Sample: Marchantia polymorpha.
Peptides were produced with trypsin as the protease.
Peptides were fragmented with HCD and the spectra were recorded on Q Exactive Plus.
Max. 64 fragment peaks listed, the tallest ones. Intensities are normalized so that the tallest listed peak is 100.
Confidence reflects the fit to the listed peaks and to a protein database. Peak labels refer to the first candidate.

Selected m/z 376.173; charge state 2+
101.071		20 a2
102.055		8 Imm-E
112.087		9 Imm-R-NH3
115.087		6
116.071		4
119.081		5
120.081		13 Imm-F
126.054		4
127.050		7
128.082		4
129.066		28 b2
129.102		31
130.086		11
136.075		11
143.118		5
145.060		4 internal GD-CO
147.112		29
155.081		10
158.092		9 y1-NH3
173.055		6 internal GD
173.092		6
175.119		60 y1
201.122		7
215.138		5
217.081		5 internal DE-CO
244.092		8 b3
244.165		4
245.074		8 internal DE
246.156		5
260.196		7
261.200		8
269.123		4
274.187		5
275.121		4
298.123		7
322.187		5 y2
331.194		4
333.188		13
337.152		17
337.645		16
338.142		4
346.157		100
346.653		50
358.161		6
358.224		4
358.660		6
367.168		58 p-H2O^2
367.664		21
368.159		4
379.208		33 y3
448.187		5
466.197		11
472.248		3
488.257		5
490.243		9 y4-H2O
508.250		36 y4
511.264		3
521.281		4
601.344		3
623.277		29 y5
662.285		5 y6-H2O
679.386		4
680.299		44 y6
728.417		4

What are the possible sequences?
AGDEGFR [99%]